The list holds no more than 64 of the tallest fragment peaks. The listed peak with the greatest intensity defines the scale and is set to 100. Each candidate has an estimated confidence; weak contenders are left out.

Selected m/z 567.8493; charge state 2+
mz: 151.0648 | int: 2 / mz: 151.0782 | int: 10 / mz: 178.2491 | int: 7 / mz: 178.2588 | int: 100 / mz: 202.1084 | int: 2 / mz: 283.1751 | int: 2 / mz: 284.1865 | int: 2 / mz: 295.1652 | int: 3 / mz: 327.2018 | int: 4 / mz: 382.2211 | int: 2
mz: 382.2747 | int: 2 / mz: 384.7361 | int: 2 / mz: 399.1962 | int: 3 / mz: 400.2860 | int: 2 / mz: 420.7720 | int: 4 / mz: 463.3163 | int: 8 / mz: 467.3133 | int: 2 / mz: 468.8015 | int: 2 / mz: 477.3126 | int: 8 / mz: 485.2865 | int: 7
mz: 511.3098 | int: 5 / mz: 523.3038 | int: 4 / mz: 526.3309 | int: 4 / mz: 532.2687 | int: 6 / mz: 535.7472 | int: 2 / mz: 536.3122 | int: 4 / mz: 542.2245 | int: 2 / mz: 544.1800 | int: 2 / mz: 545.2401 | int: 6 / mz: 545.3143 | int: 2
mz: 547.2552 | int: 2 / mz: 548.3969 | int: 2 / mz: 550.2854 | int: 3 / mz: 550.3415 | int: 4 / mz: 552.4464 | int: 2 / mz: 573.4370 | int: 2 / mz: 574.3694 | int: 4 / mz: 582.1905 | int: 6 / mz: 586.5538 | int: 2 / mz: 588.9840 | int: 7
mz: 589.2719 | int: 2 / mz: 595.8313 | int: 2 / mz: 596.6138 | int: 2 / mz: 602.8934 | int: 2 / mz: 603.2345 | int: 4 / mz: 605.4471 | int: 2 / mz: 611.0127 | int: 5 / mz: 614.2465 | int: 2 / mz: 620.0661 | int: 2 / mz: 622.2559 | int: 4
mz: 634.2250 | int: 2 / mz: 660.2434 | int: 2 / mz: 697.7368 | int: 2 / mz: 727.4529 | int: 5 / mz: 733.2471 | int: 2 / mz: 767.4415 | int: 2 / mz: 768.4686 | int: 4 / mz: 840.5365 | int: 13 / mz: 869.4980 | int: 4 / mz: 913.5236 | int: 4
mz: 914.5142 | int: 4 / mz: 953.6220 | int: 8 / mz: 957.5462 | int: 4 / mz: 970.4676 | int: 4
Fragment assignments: {"295.1652": "y2", "536.3122": "y4", "511.3098": "y8^2", "727.4529": "b6", "840.5365": "b7", "420.7720": "b7^2", "953.6220": "b8", "477.3126": "b8^2", "468.8015": "b8-NH3^2"}
Matches:
1) IPKIFQILY [95%]
Modified residues: none | Elemental formula: C58H91N11O12 | Calculated mass: 1133.6849 Da | Mass error: -0.7 ppm | Explained intensity: 16% | Bond coverage: 5 of 8 | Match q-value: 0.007 | Protein's organism: Homo sapiens | Neutral mass: 1133.684 Da | Stretches of unproven order: P2-F5

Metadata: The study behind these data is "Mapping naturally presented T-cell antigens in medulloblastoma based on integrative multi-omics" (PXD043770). This one is from Homo sapiens. Sample details: material: brain tumor tissue; clinical group: medulloblastoma; extract: HLA class I immunoprecipitation (W6/32). Enzyme field: none; sample not digested. Which instrument and fragmentation? Orbitrap Fusion Lumos and CID.